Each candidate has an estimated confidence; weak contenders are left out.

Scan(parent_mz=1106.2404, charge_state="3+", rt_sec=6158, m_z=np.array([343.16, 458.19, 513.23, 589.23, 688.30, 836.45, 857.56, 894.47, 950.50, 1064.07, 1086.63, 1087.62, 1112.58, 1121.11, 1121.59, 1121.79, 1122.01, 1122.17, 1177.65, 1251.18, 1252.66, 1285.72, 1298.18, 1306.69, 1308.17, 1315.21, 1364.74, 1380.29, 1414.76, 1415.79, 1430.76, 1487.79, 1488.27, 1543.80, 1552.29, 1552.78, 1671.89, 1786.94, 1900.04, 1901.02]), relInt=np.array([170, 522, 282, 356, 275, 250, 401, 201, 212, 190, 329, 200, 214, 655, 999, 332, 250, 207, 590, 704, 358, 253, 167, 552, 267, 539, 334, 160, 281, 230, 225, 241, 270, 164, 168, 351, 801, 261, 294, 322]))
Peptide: NVEDMVQFINNILDGTVEAQGGDSILQRLK
Certainty: strong, 90%
Alternative assignments: none in contention
Modifications: none | Elemental formula: C142H234N40O49S | Matched intensity: 67% | Species: Homo sapiens | Precursor neutral mass: 3315.699 Da | Residues whose order the peaks leave open: N1-V2, N11-I12, G15-V17, A19-Q20, G21-D23, S24-K30
Assignments: 1671.89 [y16] | 1251.18 [y23++] | 1121.11 [y21++] | 1177.65 [y22++] | 1306.69 [y24-NH3++] | 1315.21 [y24++] | 458.19 [b4] | 857.56 [y7] | 589.23 [b5] | 1552.78 [y28++ isotope] | 1364.74 [y25++] | 1086.63 [y10] | 1900.04 [y18] | 1414.76 [y13] | 688.30 [b6] | 1786.94 [y17] | 1285.72 [y12] | 836.45 [y16++] | 1487.79 [y27++] | 1112.58 [y21-NH3++] | 950.50 [y18++] | 1064.07 [y20++] | 343.16 [b3] | 1552.29 [y28++] | 1543.80 [y28-NH3++]

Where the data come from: Sample from Homo sapiens. Conditions of this sample: strain: U2OS; treatment: hydroxyurea; time: 24 h; extract: His10-SUMO-2 conjugate purification (denaturing). The proteins were cleaved with trypsin. Fragmentation | HCD.